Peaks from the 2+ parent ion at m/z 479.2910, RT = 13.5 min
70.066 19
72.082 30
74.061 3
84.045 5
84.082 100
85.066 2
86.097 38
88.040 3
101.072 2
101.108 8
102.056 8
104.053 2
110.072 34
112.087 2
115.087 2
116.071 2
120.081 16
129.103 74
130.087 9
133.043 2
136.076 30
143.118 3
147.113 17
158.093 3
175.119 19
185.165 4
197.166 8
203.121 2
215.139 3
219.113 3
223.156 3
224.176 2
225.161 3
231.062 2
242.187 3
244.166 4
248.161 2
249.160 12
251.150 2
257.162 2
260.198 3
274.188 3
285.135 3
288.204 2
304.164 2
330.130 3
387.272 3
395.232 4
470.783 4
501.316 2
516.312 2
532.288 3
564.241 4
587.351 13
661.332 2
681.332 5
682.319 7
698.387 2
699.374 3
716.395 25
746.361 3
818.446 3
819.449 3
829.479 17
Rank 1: KLEAEIVR
Est. probability: 0.99
PTMs: none
Molecular formula: C42H76N12O13
Calculated monoisotopic mass: 956.5655 Da
Protein's organism: Mus musculus
Order not fixed by the main ion series: none
Annotation: 84.08 is imm K-NH3, 86.10 is imm L/I, 72.08 is imm V, 716.40 is y6, 175.12 is y1, 829.48 is y7, 587.35 is y5, 102.06 is imm E, 101.11 is a1, 84.05 is imm E-H2O, 387.27 is y3, 225.16 is b2-NH3, 242.19 is b2, 274.19 is y2, 158.09 is y1-NH3, 330.13 is internal EAE, 699.37 is y6-NH3, 112.09 is imm R-NH3, 516.31 is y4, 698.39 is y6-H2O, 224.18 is b2-H2O, 257.16 is y2-NH3

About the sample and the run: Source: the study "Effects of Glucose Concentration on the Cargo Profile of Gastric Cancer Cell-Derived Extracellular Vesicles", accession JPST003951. Sample from Mus musculus. The study asks how glucose availability shapes the cargo of extracellular vesicles released by gastric cancer cells. GAN-KP mouse gastric cancer cells were cultured in normal glucose, high glucose or long-term high glucose (a model of chronic diabetes), and EVs from the conditioned media were profiled by proteomics and transcriptomics. Conditions of this sample: strain: GAN-KP gastric cancer cells; material: extracellular vesicles from conditioned medium. The proteins had been digested by trypsin. Note that the instrument was Q Exactive.